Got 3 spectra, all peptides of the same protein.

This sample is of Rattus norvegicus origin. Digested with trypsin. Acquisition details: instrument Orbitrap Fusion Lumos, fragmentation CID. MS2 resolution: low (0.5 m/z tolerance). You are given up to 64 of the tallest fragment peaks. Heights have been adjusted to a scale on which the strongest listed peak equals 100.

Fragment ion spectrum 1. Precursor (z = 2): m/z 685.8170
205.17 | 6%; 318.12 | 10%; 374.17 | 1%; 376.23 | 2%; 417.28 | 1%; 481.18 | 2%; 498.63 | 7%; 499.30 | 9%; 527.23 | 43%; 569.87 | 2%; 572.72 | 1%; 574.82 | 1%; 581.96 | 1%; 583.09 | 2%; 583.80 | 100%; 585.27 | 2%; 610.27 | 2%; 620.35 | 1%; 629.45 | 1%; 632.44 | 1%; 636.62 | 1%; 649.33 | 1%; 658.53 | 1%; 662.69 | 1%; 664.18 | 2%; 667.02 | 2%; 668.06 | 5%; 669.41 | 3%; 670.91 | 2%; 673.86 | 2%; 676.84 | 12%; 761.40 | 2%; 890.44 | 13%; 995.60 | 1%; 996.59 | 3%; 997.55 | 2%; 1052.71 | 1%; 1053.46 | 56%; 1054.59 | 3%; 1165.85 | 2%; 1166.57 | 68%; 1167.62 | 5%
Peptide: [+229.1629]-GETDEEYLW
Estimated confidence: 99%
Matched peaks: y1 = 205.17, y2 = 318.12, b3-H2O = 499.30, parent-H2O^2 = 676.84, b5 = 761.40, b6 = 890.44, b7 = 1053.46, b7 isotope = 1054.59, b8 = 1166.57, b8 isotope = 1167.62

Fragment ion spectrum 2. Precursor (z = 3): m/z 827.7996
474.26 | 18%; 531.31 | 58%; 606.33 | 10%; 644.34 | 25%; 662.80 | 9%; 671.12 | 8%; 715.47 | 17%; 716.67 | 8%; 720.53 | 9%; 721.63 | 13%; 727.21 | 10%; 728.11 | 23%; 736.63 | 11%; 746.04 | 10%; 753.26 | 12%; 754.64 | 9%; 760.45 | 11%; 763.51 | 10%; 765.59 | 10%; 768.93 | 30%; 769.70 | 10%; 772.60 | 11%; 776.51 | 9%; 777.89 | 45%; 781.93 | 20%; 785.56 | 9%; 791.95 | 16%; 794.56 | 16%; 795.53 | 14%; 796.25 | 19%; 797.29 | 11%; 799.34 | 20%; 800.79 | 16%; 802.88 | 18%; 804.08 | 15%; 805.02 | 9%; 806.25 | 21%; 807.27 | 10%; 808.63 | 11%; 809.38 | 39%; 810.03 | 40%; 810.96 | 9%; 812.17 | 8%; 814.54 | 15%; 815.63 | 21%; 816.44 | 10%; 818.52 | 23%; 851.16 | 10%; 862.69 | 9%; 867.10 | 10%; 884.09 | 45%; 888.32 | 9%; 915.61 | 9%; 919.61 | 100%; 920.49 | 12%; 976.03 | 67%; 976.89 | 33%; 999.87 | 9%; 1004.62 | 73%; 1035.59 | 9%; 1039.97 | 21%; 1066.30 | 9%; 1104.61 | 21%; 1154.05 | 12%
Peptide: [+229.1629]-HMTVETAVLIETLVALGAEVR
Estimated confidence: 98%
Matched peaks: y4 = 474.26, y5 = 531.31, b9^2 = 606.33, y6 = 644.34, b10^2 = 662.80, y7 = 715.47, y7 isotope = 716.67, b12^2 or y15^2 = 777.89, b5-H2O = 809.38, y8 = 814.54, b14^2 = 884.09, b15^2 = 919.61, b16^2 = 976.03, b17^2 = 1004.62, b19^2 = 1104.61

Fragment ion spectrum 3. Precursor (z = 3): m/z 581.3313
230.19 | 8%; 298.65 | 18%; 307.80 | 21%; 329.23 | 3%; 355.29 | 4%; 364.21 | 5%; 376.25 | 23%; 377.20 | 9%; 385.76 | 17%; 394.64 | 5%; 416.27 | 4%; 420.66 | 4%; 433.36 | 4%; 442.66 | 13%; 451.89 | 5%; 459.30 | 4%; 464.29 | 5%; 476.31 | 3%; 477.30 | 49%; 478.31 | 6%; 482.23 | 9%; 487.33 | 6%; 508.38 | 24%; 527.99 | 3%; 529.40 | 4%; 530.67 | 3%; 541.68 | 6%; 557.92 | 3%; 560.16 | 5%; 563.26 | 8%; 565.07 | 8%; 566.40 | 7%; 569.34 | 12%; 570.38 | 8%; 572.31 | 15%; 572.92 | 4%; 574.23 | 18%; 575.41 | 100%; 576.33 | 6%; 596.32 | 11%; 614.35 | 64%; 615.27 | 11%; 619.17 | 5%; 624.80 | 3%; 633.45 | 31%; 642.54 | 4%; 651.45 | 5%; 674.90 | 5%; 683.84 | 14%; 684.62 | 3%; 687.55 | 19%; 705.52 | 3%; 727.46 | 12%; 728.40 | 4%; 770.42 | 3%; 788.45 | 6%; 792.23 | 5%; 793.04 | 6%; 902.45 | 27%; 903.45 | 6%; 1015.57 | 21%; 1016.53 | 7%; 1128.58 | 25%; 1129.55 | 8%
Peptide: [+229.1629]-DGGDLTNLIHTK[+229.1629]
Estimated confidence: 99%
Matched peaks: y3^2 = 307.80, y4^2 = 364.21, y1 = 376.25, b6-H2O^2 = 385.76, b6^2 = 394.64, b7-H2O^2 = 442.66, b7^2 = 451.89, y2 = 477.30, y2 isotope = 478.31, b8^2 = 508.38, b9^2 = 565.07, b4 = 574.23, parent-H2O^3 = 575.41, y3-H2O = 596.32, y3 = 614.35, y3 isotope = 615.27, b10^2 = 633.45, y9^2 = 642.54, b11^2 = 683.84, y4 = 727.46, y4 isotope = 728.40, b6 = 788.45, b7 = 902.45, b7 isotope = 903.45, b8 = 1015.57, b8 isotope = 1016.53, b9 = 1128.58, b9 isotope = 1129.55

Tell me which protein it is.
Adenosylhomocysteinase (Ahcy, P10760).

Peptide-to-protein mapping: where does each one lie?
HMTVETAVLIETLVALGAEVR (55-75), GETDEEYLW (104-112), DGGDLTNLIHTK (131-142).

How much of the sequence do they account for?
Sequence coverage is 10% (42 of 432 residues).